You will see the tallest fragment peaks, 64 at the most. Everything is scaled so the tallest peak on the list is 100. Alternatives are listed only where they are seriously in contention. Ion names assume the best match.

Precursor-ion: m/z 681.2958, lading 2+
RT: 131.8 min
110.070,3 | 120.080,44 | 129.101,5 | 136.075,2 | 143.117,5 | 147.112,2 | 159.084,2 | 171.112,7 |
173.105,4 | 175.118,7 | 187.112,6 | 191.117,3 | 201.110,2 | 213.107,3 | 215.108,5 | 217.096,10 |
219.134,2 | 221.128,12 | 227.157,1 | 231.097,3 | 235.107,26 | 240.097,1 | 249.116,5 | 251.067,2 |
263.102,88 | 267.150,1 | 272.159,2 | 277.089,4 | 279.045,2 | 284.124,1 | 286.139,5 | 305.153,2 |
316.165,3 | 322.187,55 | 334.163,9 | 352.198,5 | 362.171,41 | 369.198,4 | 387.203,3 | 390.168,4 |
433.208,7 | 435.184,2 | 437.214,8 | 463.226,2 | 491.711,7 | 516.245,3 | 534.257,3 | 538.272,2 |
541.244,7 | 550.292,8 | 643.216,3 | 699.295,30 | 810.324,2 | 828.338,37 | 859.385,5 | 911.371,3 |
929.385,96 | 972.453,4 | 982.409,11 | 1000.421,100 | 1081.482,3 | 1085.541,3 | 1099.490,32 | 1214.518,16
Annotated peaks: 175.118 y1, 322.187 y2, 437.214 y3, 699.295 y5, 828.338 y6, 929.385 y7, 1000.421 y8, 1099.490 y9, 1214.518 y10, 263.102 b2, 362.171 b3, 433.208 b4, 534.257 b5, 810.324 y6-H2O, 911.371 y7-H2O, 982.409 y8-H2O, 491.711 y8-H2O++, 1081.482 y9-H2O, 541.244 y9-H2O++, 516.245 b5-H2O, 235.107 a2, 143.117 internal VA-CO, 171.112 internal VA, 231.097 internal TE, 272.159 internal VAT, 279.045 internal EC[Methylthio], 286.139 internal DVA, 120.080 imm. F
Top candidate: FDVATEC[Methylthio]LDFR
Reliability: 99%
Mods: methylthio (MMTS) blocking on C7
Molecular formula: C59H88N14O19S2
Precursor mass error: -1.5 ppm
Cleavages seen: 9 of 10
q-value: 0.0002
Organism: Heligmosomoides polygyrus
Measured neutral mass: 1360.577 Da
Termini: one end was not made by the enzyme
Residues whose order the peaks leave open: C7-L8

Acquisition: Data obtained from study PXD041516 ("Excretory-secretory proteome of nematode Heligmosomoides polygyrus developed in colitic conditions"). Species of origin: Heligmosomoides polygyrus bakeri. Sample details: material: excretory-secretory products; time: L4 stage (6 days post infection). Digest: trypsin. Source instrument: LTQ Orbitrap Elite.